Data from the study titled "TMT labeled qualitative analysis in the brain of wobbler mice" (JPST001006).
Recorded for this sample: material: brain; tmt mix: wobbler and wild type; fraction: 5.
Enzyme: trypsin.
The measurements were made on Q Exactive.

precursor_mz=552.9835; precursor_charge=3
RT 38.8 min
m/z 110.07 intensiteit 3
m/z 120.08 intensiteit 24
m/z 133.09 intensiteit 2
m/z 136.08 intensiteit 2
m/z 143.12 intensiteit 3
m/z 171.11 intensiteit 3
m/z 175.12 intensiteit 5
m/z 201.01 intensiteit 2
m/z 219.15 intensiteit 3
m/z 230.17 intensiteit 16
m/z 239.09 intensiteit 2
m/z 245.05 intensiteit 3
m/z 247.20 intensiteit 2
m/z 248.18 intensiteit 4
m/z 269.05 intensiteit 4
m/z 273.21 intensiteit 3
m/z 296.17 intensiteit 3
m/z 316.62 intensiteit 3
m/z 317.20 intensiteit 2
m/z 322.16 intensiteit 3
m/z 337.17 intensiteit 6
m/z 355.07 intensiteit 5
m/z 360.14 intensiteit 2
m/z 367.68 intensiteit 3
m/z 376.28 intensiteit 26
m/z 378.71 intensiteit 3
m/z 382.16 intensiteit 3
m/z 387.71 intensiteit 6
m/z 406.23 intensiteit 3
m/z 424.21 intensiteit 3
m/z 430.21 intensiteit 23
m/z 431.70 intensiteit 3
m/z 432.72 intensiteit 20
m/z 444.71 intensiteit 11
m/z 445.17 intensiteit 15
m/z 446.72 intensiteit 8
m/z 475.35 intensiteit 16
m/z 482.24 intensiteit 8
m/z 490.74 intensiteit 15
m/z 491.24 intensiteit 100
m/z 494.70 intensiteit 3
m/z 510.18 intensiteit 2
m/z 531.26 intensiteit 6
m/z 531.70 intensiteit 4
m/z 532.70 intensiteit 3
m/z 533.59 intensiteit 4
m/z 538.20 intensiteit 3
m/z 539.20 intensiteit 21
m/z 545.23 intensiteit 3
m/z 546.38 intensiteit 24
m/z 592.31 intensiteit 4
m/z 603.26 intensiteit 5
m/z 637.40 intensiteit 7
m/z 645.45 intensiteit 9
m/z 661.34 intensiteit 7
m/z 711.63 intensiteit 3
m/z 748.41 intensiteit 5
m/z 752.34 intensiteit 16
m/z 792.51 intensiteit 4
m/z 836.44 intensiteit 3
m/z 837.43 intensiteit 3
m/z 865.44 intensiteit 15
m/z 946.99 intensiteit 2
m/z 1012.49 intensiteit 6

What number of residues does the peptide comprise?
11 residues.

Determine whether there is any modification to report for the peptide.
Yes, it has a TMT 6/10/11-plex tag on the N-terminus, carbamidomethylation on C5 and a TMT 6/10/11-plex tag on K11.

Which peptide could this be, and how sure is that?
(+229.16)-SSSTC(+57.02)LFVAVK(+229.16)
Confidence in the match: 99%
Competing matches: none

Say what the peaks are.
y1 (376.28), y2 (475.35), y3 (546.38), y4 (645.45), y5 (792.51), b1 (317.20), b4 (592.31), b5 (752.34), b6 (865.44), b7 (1012.49), a6 (837.43), imm. F (120.08), whole tag (230.17)

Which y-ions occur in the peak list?
y1, y2, y3, y4 and y5.

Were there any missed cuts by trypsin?
Count: 0.

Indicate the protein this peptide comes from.
Serine/threonine-protein kinase MRCK beta (Cdc42bpb, Q7TT50), residues 1341 to 1351.

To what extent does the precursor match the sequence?
m/z (calc) = 552.9847; error = -2.1 ppm.